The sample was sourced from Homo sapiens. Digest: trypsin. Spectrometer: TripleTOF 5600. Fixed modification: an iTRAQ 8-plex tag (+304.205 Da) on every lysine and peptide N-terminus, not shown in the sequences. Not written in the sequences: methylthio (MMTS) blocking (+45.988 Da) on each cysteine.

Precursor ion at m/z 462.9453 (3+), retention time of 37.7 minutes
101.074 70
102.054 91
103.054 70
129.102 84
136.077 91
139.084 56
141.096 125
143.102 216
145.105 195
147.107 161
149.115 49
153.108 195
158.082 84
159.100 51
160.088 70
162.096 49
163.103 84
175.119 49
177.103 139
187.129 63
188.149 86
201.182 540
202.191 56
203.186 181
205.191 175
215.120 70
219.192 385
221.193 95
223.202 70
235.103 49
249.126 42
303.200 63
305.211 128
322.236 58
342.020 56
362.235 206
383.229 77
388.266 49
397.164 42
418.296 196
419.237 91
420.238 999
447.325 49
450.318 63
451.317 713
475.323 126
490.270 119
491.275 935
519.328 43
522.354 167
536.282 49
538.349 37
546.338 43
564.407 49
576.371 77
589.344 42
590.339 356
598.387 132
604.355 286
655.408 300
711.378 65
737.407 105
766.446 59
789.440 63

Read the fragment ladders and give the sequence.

Since the precursor at m/z 462.9453 has charge 3+, its neutral mass is 1385.814 Da.

Take water plus a proton (19.018) as the start and read the y series from the C-terminus:
y1 451.317: +432.299 = K(+304.21)
y2 598.387: +147.070 = F
y3 655.408: +57.021 = G
From the last y ion up to MH+: 731.41 = a gap of unknown composition

The b ions, taken from the N-terminus, build up from a proton (1.007):
b1 420.238: +419.231 = D with the terminal +304.21
b2 491.275: +71.037 = A
b3 604.355: +113.080 = L/I
b5 789.440: +185.085 = maybe A + N, or G + Q; order not shown
From: last b ion; to: whole peptide (MH+ - H2O); difference: 579.37 = maybe F + K(+304.21); order not shown

From b 604.355, y 655.408 and the neutral mass: 128.07 = Q

The matched sequence, DALQGFK, has a theoretical mass of 1385.813 Da. Note that the steps do not separate L from I.

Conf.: 0.99
Peaks accounted for: 420.238 b1; 491.275 b2; 451.317 y1; 655.408 y3; 604.355 b3; 598.387 y2; 305.211 intact tag; 576.371 a3; 789.440 b5; 766.446 y4-NH3